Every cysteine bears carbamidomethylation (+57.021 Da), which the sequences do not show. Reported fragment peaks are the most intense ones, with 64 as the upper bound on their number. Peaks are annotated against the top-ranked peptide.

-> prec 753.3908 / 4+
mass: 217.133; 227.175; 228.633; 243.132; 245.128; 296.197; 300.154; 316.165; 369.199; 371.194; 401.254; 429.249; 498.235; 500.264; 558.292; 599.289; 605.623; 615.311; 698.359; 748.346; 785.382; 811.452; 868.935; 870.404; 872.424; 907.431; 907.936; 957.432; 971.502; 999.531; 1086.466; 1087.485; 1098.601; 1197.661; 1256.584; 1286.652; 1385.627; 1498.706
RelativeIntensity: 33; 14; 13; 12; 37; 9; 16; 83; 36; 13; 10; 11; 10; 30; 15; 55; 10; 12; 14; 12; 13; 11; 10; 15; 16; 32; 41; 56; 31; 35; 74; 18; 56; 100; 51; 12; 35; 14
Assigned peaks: 217.13 int PF-CO, 227.18 b2, 243.13 int IE, 245.13 int PF, 296.20 int VVP, 300.15 y5 2+, 316.17 int PFA, 369.20 y3, 371.19 int AIEG, 429.25 int PFAI, 498.24 y4, 500.26 b8 2+, 558.29 int PFAIE, 599.29 y5, 615.31 int PFAIEG, 698.36 y6, 785.38 y15 2+, 870.40 y8, 907.43 y17 2+, 907.94 y17 2+ iso1, 957.43 y9, 999.53 b8, 1086.47 y10, 1098.60 b9, 1197.66 b10, 1256.58 y12, 1385.63 y13, 1498.71 y14
Ranking:
* ILCVLDREVVPFAIEGIESGDVTEGHR (near certain)
Modifications: only the fixed ones
Theoretical neutral mass: 3009.5230 Da
Mass error: +3.7 ppm
Intensity explained: 87%
Bond coverage: 15 of 26
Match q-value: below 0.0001
Protein: Glycine--tRNA ligase beta subunit (glyS, A0A0H3C804)
Residues: 151-177
Protein's organism: Caulobacter vibrioides
Measured neutral mass: 3009.534 Da

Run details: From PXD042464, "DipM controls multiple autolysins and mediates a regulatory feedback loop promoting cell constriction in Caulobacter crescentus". Taxonomy: Caulobacter vibrioides. Protease: trypsin. The instrument in this experiment was Q Exactive Plus; ions were fragmented by HCD.